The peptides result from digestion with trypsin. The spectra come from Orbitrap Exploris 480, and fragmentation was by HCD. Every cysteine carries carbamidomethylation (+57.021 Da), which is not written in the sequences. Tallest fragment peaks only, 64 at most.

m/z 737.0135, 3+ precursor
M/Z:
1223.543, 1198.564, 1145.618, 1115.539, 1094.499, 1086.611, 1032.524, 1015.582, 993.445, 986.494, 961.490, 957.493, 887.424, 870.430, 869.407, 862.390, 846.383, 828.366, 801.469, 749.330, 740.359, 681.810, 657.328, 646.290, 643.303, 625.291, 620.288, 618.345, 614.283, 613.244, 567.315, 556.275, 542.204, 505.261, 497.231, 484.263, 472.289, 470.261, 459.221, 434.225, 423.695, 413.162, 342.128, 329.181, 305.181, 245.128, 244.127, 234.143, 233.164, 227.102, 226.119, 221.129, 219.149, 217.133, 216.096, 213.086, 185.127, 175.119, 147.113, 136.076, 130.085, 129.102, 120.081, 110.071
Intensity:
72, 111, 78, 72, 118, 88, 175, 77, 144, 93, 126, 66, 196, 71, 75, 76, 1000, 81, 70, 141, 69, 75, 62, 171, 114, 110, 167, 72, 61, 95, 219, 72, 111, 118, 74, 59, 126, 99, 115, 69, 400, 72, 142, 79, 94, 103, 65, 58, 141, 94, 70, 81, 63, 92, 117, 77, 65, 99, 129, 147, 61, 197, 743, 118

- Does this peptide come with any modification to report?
  No.

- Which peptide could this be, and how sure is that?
  DKNTPSPFVETFPEDAEASK
Conf.: 99%

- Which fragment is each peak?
  147.11: y1
234.14: y2
305.18: y3
434.23: y4
505.26: y5
620.29: y6
749.33: y7
846.38: y8
423.70: y8^2+
993.45: y9
497.23: y9^2+
1094.50: y10
1223.54: y11
244.13: b2
459.22: b4
556.28: b5
643.30: b6
740.36: b7
887.42: b8
986.49: b9
1115.54: b10
129.10: y1-18
130.09: y1-17
828.37: y8-18
226.12: b2-18
227.10: b2-17
625.29: b6-18
869.41: b8-18
1198.56: b11-18
217.13: int. PF-28
245.13: int. PF
342.13: int. PED
613.24: int. PEDAEA
657.33: int. PSPFVE
120.08: immonium F
Probable second peptide in the scan: SGALLACGIVNSGVR (2+, m/z 737.40): y1 175.12, b3 216.10, b4 329.18, y9 961.49, y10 1032.52